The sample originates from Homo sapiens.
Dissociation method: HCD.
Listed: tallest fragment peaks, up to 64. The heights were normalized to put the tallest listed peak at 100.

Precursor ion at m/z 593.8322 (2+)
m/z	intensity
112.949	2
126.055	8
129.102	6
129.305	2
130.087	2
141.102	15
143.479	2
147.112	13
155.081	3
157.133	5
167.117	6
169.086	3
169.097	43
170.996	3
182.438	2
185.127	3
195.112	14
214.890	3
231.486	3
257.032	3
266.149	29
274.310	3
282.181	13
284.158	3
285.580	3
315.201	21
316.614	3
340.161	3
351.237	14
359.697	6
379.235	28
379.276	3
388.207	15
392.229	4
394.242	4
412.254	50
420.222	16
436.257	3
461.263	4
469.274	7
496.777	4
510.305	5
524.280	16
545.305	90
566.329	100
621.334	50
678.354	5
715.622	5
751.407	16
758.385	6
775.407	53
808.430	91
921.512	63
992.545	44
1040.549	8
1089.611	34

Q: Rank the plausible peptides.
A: PPAIGGQPGPPAK
Estimated confidence: 99%
Alternatives: none in contention

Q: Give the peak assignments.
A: 129.102 = y(1)-18, 130.087 = y(1)-17, 141.102 = internal PA-28, 147.112 = y(1), 155.081 = internal PG, 157.133 = internal AI-28, 167.117 = a(2), 169.097 = internal PA, 185.127 = internal AI, 195.112 = b(2), 266.149 = b(3), 282.181 = internal PAI, 315.201 = y(3), 340.161 = internal GGQP, 351.237 = a(4), 379.235 = b(4), 394.242 = y(4)-18, 412.254 = y(4), 420.222 = internal PGPPA, 436.257 = b(5), 461.263 = y(10)^2, 469.274 = y(5), 496.777 = y(11)^2, 524.280 = internal PAIGGQ, 545.305 = y(12)^2, 566.329 = y(6), 621.334 = b(7), 751.407 = y(8), 758.385 = b(9)-17, 775.407 = b(9), 808.430 = y(9), 921.512 = y(10), 992.545 = y(11), 1040.549 = b(12), 1089.611 = y(12)

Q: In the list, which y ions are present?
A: y1, y3, y4, y5, y6, y8, y9, y10, y11 and y12.

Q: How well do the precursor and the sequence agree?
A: The theoretical m/z is 593.8326, which gives an error of -0.6 ppm.

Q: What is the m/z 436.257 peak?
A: m/z 436.257 represents b(5), namely the first 5 residues (PPAIG), charge 1+.